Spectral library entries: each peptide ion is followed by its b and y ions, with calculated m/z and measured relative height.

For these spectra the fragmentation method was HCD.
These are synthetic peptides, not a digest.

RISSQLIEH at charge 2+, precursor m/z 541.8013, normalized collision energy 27
156.077, 100% = y1
270.192, 1% = b2
285.119, 30% = y2
343.203, 3% = b6^2
398.203, 8% = y3
399.745, 2% = b7^2
444.257, 2% = b4
511.287, 3% = y4
572.315, 12% = b5
685.399, 29% = b6
798.483, 49% = b7
813.410, 2% = y7
927.526, 92% = b8

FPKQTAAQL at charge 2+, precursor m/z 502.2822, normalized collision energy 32
132.102, 58% = y1
245.128, 12% = b2
260.160, 24% = y2
301.668, 7% = b5^2
337.187, 24% = b6^2
372.706, 19% = b7^2
373.223, 16% = b3
428.748, 12% = y8^2
436.735, 16% = b8^2
501.282, 17% = b4
602.330, 21% = b5
673.367, 80% = b6
744.404, 100% = b7
759.436, 13% = y7
856.489, 18% = y8
872.462, 37% = b8

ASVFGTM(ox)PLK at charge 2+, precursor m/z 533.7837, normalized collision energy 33
147.113, 18% = y1
159.076, 30% = b2
258.145, 13% = b3
260.197, 5% = y2
303.170, 1% = y5^2
331.681, 1% = y6^2
357.250, 88% = y3
405.213, 15% = b4
405.215, 15% = y7^2
454.749, 1% = y8^2
462.235, 1% = b5
504.285, 10% = y4
605.333, 14% = y5
662.354, 98% = y6
809.423, 100% = y7
908.491, 11% = y8
995.523, 3% = y9

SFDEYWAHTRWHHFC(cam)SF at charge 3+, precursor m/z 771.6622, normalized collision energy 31
166.086, 7% = y1
235.108, 49% = b2
253.118, 10% = y2
350.135, 33% = b3
413.149, 11% = y3
479.177, 14% = b4
560.217, 6% = y4
639.285, 8% = y9^2
642.241, 2% = b5
697.276, 31% = y5
707.815, 19% = y10^2
740.326, 3% = b11^2
743.333, 36% = y11^2
808.855, 3% = b12^2
836.373, 42% = y12^2
877.385, 8% = b13^2
917.905, 39% = y13^2
950.919, 6% = b14^2
982.426, 30% = y14^2
1020.414, 3% = y7
1030.934, 14% = b15^2
1039.939, 100% = y15^2
1113.474, 7% = y16^2
1277.563, 5% = y9
1414.622, 3% = y10

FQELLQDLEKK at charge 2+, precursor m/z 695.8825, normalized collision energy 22
147.113, 20% = y1
275.208, 50% = y2
276.134, 100% = b2
404.250, 10% = y3
405.177, 53% = b3
517.334, 23% = y4
518.261, 36% = b4
558.319, 26% = y9^2
622.348, 32% = y10^2
631.345, 17% = b5
632.361, 29% = y5
759.404, 7% = b6
760.420, 48% = y6
873.504, 52% = y7
986.588, 45% = y8
1115.631, 97% = y9
1244.652, 9% = b10

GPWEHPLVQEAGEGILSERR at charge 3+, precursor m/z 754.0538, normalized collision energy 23
155.081, 5% = b2
166.114, 5% = y2^2
175.119, 7% = y1
331.220, 5% = y2
341.161, 6% = b3
470.203, 13% = b4
544.296, 7% = y10^2
607.262, 38% = b5
722.381, 6% = y13^2
827.450, 100% = y15^2
895.979, 57% = y16^2
960.500, 22% = y17^2
965.471, 5% = b18^2
1053.540, 16% = y18^2